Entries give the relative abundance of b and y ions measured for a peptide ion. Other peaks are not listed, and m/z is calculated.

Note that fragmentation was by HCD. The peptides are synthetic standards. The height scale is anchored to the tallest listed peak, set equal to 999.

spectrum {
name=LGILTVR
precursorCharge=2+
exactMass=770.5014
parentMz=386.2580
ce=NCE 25
(171.113 148) (b2),
(175.119 54) (y1),
(244.663 8) (y4^2),
(274.187 43) (y2),
(284.197 142) (b3),
(301.205 64) (y5^2),
(375.235 458) (y3),
(397.281 9) (b4),
(488.319 910) (y4),
(498.329 2) (b5),
(601.403 307) (y5),
(658.425 999) (y6)
}

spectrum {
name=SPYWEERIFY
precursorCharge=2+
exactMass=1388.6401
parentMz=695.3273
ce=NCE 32
(182.081 102) (y1),
(185.092 402) (b2),
(329.150 111) (y2),
(348.155 237) (b3),
(474.714 166) (b7^2),
(521.753 12) (y7^2),
(531.256 49) (b8^2),
(534.235 53) (b4),
(598.335 104) (y4),
(603.285 10) (y8^2),
(604.790 13) (b9^2),
(651.811 143) (y9^2),
(663.277 28) (b5),
(727.377 302) (y5),
(856.420 709) (y6),
(948.421 127) (b7),
(1042.499 999) (y7),
(1061.505 78) (b8),
(1205.563 449) (y8),
(1208.573 31) (b9),
(1302.615 17) (y9)
}

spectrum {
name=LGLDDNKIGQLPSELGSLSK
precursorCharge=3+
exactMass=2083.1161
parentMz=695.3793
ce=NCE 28
(147.113 61) (y1),
(171.113 114) (b2),
(234.145 35) (y2),
(284.197 52) (b3),
(399.224 61) (b4),
(459.251 655) (y9^2),
(491.282 85) (y5),
(515.793 95) (y10^2),
(527.780 130) (b10^2),
(584.322 112) (b11^2),
(604.366 55) (y6),
(628.294 34) (b6),
(664.875 33) (y13^2),
(733.409 37) (y7),
(756.389 95) (b7),
(785.944 80) (y15^2),
(820.441 123) (y8),
(843.457 86) (y16^2),
(869.455 75) (b17^2),
(869.473 75) (b8),
(900.971 305) (y17^2),
(917.494 999) (y9),
(957.513 141) (y18^2),
(986.023 327) (y19^2),
(1030.578 76) (y10),
(1054.553 184) (b10),
(1167.637 120) (b11),
(1215.658 36) (y12)
}

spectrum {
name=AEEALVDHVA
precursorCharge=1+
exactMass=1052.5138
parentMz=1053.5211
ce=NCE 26
(201.087 39) (b2),
(326.182 293) (y3),
(330.130 53) (b3),
(401.167 130) (b4),
(441.209 327) (y4),
(514.251 171) (b5),
(540.278 198) (y5),
(613.319 92) (b6),
(653.362 60) (y6),
(724.399 87) (y7),
(728.346 145) (b7),
(853.441 71) (y8),
(865.405 797) (b8),
(964.473 999) (b9)
}

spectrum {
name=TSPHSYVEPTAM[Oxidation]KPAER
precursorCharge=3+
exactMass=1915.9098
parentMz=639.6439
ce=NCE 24
(175.119 99) (y1),
(189.087 117) (b2),
(286.140 114) (b3),
(374.195 74) (y6^2),
(409.713 126) (y7^2),
(423.199 164) (b4),
(451.206 75) (b8^2),
(472.251 428) (y4),
(499.733 78) (b9^2),
(508.763 999) (y9^2),
(510.231 89) (b5),
(550.256 52) (b10^2),
(573.285 173) (y10^2),
(585.775 138) (b11^2),
(600.346 126) (y5),
(622.819 233) (y11^2),
(659.293 59) (b12^2),
(704.350 318) (y12^2),
(723.340 94) (b13^2),
(747.382 169) (y6),
(747.867 960) (y13^2),
(772.362 114) (b7),
(816.396 380) (y14^2),
(818.419 140) (y7),
(864.922 581) (y15^2),
(871.906 92) (b16^2),
(901.405 467) (b8),
(919.467 72) (y8),
(1016.519 110) (y9),
(1145.562 45) (y10),
(1170.543 44) (b11),
(1317.578 40) (b12)
}

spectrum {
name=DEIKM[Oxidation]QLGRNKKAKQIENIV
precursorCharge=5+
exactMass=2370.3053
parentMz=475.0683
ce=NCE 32
(118.086 999) (y1),
(231.170 53) (y2),
(245.077 675) (b2),
(358.161 58) (b3),
(381.179 12) (b6^2),
(486.256 35) (b4),
(486.601 55) (b12^3),
(510.280 21) (b13^3),
(537.662 20) (y14^3),
(552.979 44) (b14^3),
(580.348 21) (y15^3),
(587.340 17) (y5),
(595.665 219) (b15^3),
(629.359 29) (y16^3),
(633.359 403) (b16^3),
(665.351 109) (b11^2),
(676.374 371) (b17^3),
(714.388 709) (b18^3),
(715.398 261) (y6),
(761.350 40) (b6),
(764.917 24) (b13^2),
(828.964 86) (b14^2),
(892.994 85) (b15^2),
(949.536 40) (b16^2)
}

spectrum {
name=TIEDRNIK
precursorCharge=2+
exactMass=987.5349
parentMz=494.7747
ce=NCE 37
(147.113 177) (y1),
(215.139 134) (b2),
(444.251 74) (y7^2),
(530.341 96) (y4),
(615.310 52) (b5),
(645.368 245) (y5),
(729.353 191) (b6),
(774.410 999) (y6),
(887.495 75) (y7)
}